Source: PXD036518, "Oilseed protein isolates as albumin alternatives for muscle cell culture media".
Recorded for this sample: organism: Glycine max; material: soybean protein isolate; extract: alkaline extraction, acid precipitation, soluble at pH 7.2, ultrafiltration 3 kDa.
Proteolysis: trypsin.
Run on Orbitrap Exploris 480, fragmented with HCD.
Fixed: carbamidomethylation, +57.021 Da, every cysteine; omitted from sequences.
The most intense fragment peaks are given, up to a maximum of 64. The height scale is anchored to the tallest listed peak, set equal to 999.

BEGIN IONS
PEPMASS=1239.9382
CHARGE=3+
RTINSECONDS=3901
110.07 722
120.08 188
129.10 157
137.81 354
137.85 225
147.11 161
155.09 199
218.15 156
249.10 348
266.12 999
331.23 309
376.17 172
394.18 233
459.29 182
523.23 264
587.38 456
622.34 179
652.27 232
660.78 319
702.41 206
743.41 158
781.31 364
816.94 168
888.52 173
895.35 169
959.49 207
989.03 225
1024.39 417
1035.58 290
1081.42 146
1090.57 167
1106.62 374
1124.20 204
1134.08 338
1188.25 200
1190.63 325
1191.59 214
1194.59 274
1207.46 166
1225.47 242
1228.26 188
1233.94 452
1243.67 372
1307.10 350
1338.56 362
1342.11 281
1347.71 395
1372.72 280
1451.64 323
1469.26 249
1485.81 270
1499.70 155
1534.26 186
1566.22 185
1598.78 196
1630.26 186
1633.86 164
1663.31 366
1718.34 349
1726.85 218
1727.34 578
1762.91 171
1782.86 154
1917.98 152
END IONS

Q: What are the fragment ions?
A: 110.07 -> immonium H | 120.08 -> immonium F | 129.10 -> y1-H2O | 147.11 -> y1 | 218.15 -> y2 | 249.10 -> b2-NH3 | 266.12 -> b2 | 331.23 -> y3 | 376.17 -> b3-H2O | 394.18 -> b3 | 459.29 -> y4 | 523.23 -> b4 | 587.38 -> y5 | 622.34 -> y11++ | 652.27 -> b5 | 660.78 -> b12-H2O++ | 702.41 -> y6 | 743.41 -> y13++ | 781.31 -> b6 | 816.94 -> y14++ | 888.52 -> y8 | 895.35 -> b7 | 1024.39 -> b8 | 1035.58 -> y9 | 1081.42 -> b9 | 1090.57 -> y19++ | 1106.62 -> y10 | 1134.08 -> y20++ | 1190.63 -> y21++ | 1207.46 -> b11-H2O | 1225.47 -> b11 | 1233.94 -> p-H2O+++ | 1243.67 -> y11 | 1338.56 -> b12 | 1342.11 -> b24++ | 1347.71 -> y25++ | 1372.72 -> y12 | 1451.64 -> b13 | 1469.26 -> y27++ | 1485.81 -> y13 | 1499.70 -> b27-H2O++ | 1566.22 -> b28++ | 1630.26 -> b29++ | 1718.34 -> y31-NH3++ | 1726.85 -> y31++ | 1727.34 -> y31++ 13C

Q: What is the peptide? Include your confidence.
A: HQQEEENEGGSILSGFTLEFLEHAFSVDKQIAK (almost certain)

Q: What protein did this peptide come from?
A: Glycinin G1 (GY1, P04776, Glycine max), residues 209 to 241.

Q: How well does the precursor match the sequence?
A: Computed m/z 1239.9392, giving -0.8 ppm error.

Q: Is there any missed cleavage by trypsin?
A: The sequence shows 1: after K29.

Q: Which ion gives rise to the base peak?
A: m/z 266.12: b2, the first 2 residues (HQ), charge 1+.